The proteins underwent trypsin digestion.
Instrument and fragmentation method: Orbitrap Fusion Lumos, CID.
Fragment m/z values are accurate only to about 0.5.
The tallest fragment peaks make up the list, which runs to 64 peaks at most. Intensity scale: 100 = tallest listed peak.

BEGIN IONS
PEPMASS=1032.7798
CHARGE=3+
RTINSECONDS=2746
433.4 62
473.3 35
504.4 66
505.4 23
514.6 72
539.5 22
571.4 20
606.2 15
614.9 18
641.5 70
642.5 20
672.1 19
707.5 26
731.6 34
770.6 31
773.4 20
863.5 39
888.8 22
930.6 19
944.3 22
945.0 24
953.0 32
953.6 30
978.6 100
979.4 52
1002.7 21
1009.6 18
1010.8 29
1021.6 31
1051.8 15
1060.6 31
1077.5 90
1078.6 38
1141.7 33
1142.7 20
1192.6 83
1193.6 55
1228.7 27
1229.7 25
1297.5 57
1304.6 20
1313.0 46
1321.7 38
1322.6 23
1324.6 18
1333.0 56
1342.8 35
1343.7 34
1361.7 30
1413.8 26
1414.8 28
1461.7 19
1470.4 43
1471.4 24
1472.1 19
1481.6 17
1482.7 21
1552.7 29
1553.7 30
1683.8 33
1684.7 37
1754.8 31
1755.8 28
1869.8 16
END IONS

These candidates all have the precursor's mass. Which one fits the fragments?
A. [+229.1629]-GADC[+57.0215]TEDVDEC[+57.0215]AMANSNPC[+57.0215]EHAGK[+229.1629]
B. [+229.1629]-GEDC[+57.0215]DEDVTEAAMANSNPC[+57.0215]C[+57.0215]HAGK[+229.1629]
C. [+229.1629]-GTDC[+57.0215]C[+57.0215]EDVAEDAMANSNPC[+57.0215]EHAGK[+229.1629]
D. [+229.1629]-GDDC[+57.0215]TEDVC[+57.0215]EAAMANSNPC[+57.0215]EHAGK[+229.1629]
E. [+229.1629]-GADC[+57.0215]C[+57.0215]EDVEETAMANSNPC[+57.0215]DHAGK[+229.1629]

(A)
Matches (b and y ions) = 29 for A, 4 for B, 20 for C, 19 for D and 6 for E.

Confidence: confident
Assignments: 433.4 [y2]; 504.4 [y3]; 641.5 [y4]; 770.6 [y5]; 930.6 [y6]; 514.6 [y7 2+]; 1141.7 [y8]; 571.4 [y8 2+]; 1228.7 [y9]; 614.9 [y9 2+]; 1342.8 [y10]; 672.1 [y10 2+]; 1413.8 [y11]; 707.5 [y11 2+]; 888.8 [y14 2+]; 953.0 [y15 2+]; 1010.8 [y16 2+]; 1313.0 [y21 2+]; 473.3 [b3]; 863.5 [b6]; 1077.5 [b8]; 1192.6 [b9]; 1321.7 [b10]; 1481.6 [b11]; 1552.7 [b12]; 1683.8 [b13]; 1754.8 [b14]; 1333.0 [b22 2+]; 1009.6 [y7-H2O]; 539.5 [y13 3+ or b8 2+]; 978.6 [b16 2+ or b7]; 505.4 [y3 M+1]; 642.5 [y4 M+1]; 1078.6 [b8 M+1]; 1142.7 [y8 M+1]; 1193.6 [b9 M+1]; 1229.7 [y9 M+1]; 1322.6 [b10 M+1]; 1343.7 [y10 M+1]; 1414.8 [y11 M+1]; 1553.7 [b12 M+1]; 1684.7 [b13 M+1]; 1755.8 [b14 M+1]